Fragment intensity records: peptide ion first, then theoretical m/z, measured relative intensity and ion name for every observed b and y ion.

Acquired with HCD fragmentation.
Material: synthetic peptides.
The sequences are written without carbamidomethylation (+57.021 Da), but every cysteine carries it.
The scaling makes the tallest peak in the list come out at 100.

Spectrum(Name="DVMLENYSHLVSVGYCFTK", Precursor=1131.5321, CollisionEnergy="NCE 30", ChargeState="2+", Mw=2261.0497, peaks={
    147.11: (18, "y1"),
    215.10: (61, "b2"),
    248.16: (38, "y2"),
    346.14: (92, "b3"),
    395.23: (43, "y3"),
    459.23: (27, "b4"),
    555.26: (39, "y4"),
    588.27: (19, "b5"),
    702.31: (7, "b6"),
    718.32: (12, "y5"),
    775.34: (91, "y6"),
    837.90: (7, "y14++"),
    865.38: (20, "b7"),
    874.41: (24, "y7"),
    902.42: (14, "y15++"),
    952.41: (5, "b8"),
    958.96: (12, "y16++"),
    961.44: (100, "y8"),
    1024.48: (18, "y17++"),
    1060.51: (59, "y9"),
    1089.47: (27, "b9"),
    1173.60: (34, "y10"),
    1202.55: (31, "b10"),
    1301.62: (36, "b11"),
    1310.66: (34, "y11"),
    1388.65: (12, "b12"),
    1397.69: (30, "y12"),
    1487.72: (5, "b13"),
    1560.75: (11, "y13"),
    1707.80: (4, "b15")
})

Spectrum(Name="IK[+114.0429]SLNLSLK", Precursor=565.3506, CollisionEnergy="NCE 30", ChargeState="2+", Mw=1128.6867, peaks={
    147.11: (13, "y1"),
    260.20: (8, "y2"),
    347.23: (11, "y3"),
    356.23: (12, "b2"),
    435.76: (1, "b7++"),
    443.26: (6, "b3"),
    460.31: (5, "y4"),
    508.81: (40, "y8++"),
    556.35: (11, "b4"),
    574.36: (7, "y5"),
    670.39: (6, "b5"),
    687.44: (11, "y6"),
    774.47: (100, "y7"),
    783.47: (4, "b6"),
    870.50: (7, "b7"),
    983.59: (3, "b8"),
    1016.61: (20, "y8")
})

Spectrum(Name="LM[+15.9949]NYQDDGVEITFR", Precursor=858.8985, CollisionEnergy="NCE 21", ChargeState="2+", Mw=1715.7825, peaks={
    175.12: (14, "y1"),
    261.13: (66, "b2"),
    322.19: (24, "y2"),
    375.17: (35, "b3"),
    423.24: (100, "y3"),
    536.32: (37, "y4"),
    538.23: (45, "b4"),
    590.29: (2, "y10++"),
    665.36: (61, "y5"),
    671.82: (1, "y11++"),
    728.84: (16, "y12++"),
    764.43: (7, "y6"),
    781.32: (18, "b6"),
    802.36: (25, "y13++"),
    821.45: (40, "y7"),
    896.35: (18, "b7"),
    936.48: (29, "y8"),
    953.37: (3, "b8"),
    1051.51: (62, "y9"),
    1179.56: (69, "y10"),
    1181.48: (14, "b10"),
    1294.56: (26, "b11"),
    1342.63: (27, "y11"),
    1395.61: (6, "b12"),
    1456.67: (78, "y12"),
    1542.68: (3, "b13")
})

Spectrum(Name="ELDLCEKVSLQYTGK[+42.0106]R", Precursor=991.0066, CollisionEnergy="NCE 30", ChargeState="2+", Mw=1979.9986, peaks={
    175.12: (15, "y1"),
    243.13: (4, "b2"),
    358.16: (26, "b3"),
    402.25: (11, "y3"),
    471.24: (4, "b4"),
    503.29: (17, "y4"),
    611.35: (4, "y10++"),
    631.28: (3, "b5"),
    666.36: (20, "y5"),
    755.89: (16, "y12++"),
    760.32: (9, "b6"),
    794.42: (25, "y6"),
    812.43: (21, "y13++"),
    869.94: (14, "y14++"),
    888.41: (5, "b7"),
    907.50: (22, "y7"),
    987.48: (19, "b8"),
    994.53: (100, "y8"),
    1093.60: (63, "y9"),
    1221.69: (28, "y10"),
    1350.74: (19, "y11"),
    1510.77: (14, "y12")
})

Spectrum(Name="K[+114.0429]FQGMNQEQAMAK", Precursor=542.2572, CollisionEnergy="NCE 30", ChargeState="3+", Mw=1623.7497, peaks={
    147.11: (38, "y1"),
    218.15: (60, "y2"),
    274.65: (2, "y5++"),
    349.19: (44, "y3"),
    390.21: (29, "b2"),
    403.20: (4, "y7++"),
    410.69: (17, "b6++"),
    420.23: (68, "y4"),
    460.22: (5, "y8++"),
    474.72: (11, "b7++"),
    518.27: (51, "b3"),
    539.24: (5, "b8++"),
    548.29: (86, "y5"),
    575.29: (95, "b4"),
    638.79: (4, "b10++"),
    677.33: (100, "y6"),
    706.33: (70, "b5"),
    805.39: (36, "y7"),
    820.38: (19, "b6"),
    919.43: (32, "y8"),
    948.44: (7, "b7"),
    1077.48: (3, "b8"),
    1107.49: (3, "y10")
})

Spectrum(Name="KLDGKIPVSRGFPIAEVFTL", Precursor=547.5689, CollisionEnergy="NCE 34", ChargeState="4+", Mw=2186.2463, peaks={
    132.10: (55, "y1"),
    233.15: (56, "y2"),
    242.19: (2, "b2"),
    328.21: (5, "b6++"),
    357.21: (9, "b3"),
    380.22: (1, "y3"),
    414.23: (4, "b4"),
    433.59: (4, "b12+++"),
    465.94: (12, "b13+++"),
    503.64: (7, "b14+++"),
    527.32: (20, "b15+++"),
    542.33: (17, "b5"),
    547.84: (1, "b10++"),
    570.33: (25, "b16+++"),
    603.35: (1, "b17+++"),
    649.88: (11, "b12++"),
    655.41: (12, "b6"),
    686.06: (3, "b19+++"),
    698.41: (3, "b13++"),
    754.95: (19, "b14++"),
    790.47: (30, "b15++"),
    854.99: (100, "b16++"),
    904.53: (38, "b17++"),
    978.06: (4, "b18++")
})

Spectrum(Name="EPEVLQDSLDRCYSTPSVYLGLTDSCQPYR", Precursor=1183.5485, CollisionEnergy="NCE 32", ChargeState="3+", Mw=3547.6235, peaks={
    175.12: (7, "y1"),
    227.10: (6, "b2"),
    356.15: (8, "b3"),
    435.24: (21, "y3"),
    455.21: (4, "b4"),
    563.29: (5, "y4"),
    568.30: (5, "b5"),
    696.36: (3, "b6"),
    723.32: (4, "y5"),
    810.36: (43, "y6"),
    878.42: (3, "y15++"),
    925.38: (22, "y7"),
    989.45: (3, "b17++"),
    1026.43: (46, "y8"),
    1139.52: (19, "y9"),
    1196.54: (100, "y10"),
    1212.06: (8, "y20++"),
    1269.57: (6, "y21++"),
    1282.63: (3, "b11"),
    1309.62: (34, "y11"),
    1369.63: (10, "y23++"),
    1370.14: (16, "b24++"),
    1427.14: (8, "y24++"),
    1472.68: (31, "y12"),
    1491.17: (10, "y25++"),
    1547.72: (15, "y26++"),
    1571.75: (3, "y13"),
    1597.25: (6, "y27++"),
    1605.72: (4, "b13"),
    1658.78: (5, "y14"),
    1661.77: (4, "y28++"),
    1692.75: (3, "b14"),
    1755.84: (15, "y15"),
    1793.80: (4, "b15")
})